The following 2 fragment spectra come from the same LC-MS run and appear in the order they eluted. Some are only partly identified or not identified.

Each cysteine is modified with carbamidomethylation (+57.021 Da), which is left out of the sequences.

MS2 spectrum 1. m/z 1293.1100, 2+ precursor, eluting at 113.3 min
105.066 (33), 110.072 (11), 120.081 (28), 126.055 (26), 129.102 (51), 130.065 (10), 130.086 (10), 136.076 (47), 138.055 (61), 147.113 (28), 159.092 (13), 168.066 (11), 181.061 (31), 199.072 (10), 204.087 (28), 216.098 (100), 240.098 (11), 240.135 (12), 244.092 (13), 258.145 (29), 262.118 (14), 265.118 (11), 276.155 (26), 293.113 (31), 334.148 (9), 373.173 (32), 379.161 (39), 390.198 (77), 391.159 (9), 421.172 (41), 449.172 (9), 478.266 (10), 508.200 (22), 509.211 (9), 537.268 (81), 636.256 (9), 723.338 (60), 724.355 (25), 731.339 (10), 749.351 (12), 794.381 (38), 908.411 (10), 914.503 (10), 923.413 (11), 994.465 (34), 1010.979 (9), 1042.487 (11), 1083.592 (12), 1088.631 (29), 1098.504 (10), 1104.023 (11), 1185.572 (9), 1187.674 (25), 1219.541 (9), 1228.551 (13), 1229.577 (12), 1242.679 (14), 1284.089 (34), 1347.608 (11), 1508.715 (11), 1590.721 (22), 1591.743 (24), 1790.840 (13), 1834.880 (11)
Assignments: y1 (147.11), y2 (276.16), y3 (390.20), y4 (537.27), y5 (723.34), y6 (794.38), y7 (923.41), y8 (994.47), y12 (1508.72), y18++ (1104.02), y19++ (1185.57), b2 (216.10), b3 (379.16), b4 (508.20), b5 (636.26), b6 (749.35), b13 (1591.74), b18++ (1098.50), y1-H2O (129.10), y1-NH3 (130.09), y2-H2O (258.15), y3-NH3 (373.17), b2-NH3 (199.07), b6-H2O (731.34), prec-H2O++ (1284.09), int QN[+0.9840] (244.09), int FN (262.12), int YE-CO (265.12), int YE (293.11), int FNE (391.16), int QYE (421.17), imm(F) (120.08), imm(Y) (136.08), imm(W) (159.09)
Rank 1: SQYEQLAEQN[+0.9840]RKDAEAWFNEK
P(correct): 45%
Alternatives: SQYEQLAEQNRKDAEAWFNEK isolated at M+1 [35%]; SQYEQLAEQ[+0.9840]NRKDAEAWFNEK [5%]
Protein's organism: Homo sapiens

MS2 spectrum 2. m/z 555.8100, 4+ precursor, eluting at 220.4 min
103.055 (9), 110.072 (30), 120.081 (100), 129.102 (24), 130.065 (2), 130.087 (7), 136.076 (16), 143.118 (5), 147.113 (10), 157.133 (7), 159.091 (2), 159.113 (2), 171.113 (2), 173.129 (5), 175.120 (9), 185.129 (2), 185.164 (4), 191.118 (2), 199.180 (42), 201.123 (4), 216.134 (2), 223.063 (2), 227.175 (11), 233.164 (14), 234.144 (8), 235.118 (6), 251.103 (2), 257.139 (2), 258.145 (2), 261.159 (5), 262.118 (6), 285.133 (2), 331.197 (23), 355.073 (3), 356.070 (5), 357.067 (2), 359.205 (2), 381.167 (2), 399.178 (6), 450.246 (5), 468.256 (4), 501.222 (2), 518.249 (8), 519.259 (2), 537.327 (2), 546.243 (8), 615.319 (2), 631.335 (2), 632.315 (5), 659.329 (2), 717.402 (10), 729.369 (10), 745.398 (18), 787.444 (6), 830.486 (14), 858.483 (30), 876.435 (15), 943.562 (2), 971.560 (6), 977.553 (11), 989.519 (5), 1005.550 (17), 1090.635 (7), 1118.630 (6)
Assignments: y1 (147.11), y2 (234.14), y3 (331.20), y4 (468.26), y5 (615.32), y6 (729.37), y7 (876.44), y8 (989.52), b2 (227.18), b8 (858.48), b9 (971.56), y1-H2O (129.10), y1-NH3 (130.09), y2-H2O (216.13), y4-H2O (450.25), a2 (199.18), a8 (830.49), int GL-CO (143.12), int IA-CO (157.13), int GL (171.11), int IA (185.13), int LF-CO (233.16), int HP (235.12), int FH-CO (257.14), int LF (261.16), int FN (262.12), int FH (285.13), int NFH (399.18), int FNFH (546.24), imm(H) (110.07), imm(F) (120.08)
Rank 1: IIAFERAGLLFIFNFHPSK
P(correct): 90%
Calculated mass: 2219.2255 Da
Backbone bonds with an ion: 11 of 18
Protein's organism: Homo sapiens
Order not shown by the fragments: A3-G8, L10-F11

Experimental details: This sample is of Homo sapiens origin. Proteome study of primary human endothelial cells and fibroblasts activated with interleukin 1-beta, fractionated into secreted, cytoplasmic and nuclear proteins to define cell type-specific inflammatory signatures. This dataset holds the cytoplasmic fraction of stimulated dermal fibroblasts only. Sample conditions: material: primary fibroblasts; treatment: interleukin 1-beta; extract: cytoplasmic fraction; method: Q Exactive, data-dependent, label-free. Proteins were digested with trypsin. Fragmentation: HCD.